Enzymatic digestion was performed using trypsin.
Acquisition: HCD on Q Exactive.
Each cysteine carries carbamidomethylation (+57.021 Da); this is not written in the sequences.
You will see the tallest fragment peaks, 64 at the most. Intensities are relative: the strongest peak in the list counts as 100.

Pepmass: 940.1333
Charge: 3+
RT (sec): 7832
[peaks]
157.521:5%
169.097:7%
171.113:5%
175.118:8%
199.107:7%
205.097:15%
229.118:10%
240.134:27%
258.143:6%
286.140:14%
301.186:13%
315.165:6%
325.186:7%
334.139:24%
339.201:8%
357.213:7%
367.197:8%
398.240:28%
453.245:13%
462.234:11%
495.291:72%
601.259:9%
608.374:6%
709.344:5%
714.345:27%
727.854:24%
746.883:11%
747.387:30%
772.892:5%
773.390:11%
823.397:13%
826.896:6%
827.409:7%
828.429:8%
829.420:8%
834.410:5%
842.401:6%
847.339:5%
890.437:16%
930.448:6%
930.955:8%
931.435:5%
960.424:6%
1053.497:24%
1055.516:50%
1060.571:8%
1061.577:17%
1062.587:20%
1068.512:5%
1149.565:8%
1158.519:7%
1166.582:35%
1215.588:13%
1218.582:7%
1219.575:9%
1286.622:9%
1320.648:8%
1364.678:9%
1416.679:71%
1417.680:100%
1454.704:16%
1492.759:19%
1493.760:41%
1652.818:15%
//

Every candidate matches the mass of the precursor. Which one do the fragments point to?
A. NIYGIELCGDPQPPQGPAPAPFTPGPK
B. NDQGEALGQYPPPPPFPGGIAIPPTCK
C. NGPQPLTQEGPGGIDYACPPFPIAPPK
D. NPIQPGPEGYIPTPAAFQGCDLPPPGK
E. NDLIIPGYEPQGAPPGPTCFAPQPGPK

D, sequence NPIQPGPEGYIPTPAAFQGCDLPPPGK. Ion types: b and y; matched: 2 for A, 0 for B, 1 for C, 16 for D and 2 for E.

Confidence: very high, 99%
Assigned peaks: [(240.13, "int. PAA"), (301.19, "y3"), (325.19, "b3"), (339.20, "int. PIQ"), (367.20, "int. PTPA"), (398.24, "y4"), (453.25, "b4"), (495.29, "y5"), (601.26, "int. PGPEGY"), (608.37, "y6"), (727.85, "y14²⁺"), (890.44, "b9"), (1053.50, "b10"), (1068.51, "y10"), (1149.57, "b11-NH3"), (1166.58, "b11"), (1215.59, "y11"), (1286.62, "y12"), (1364.68, "b13"), (1454.70, "y14"), (1652.82, "y16")]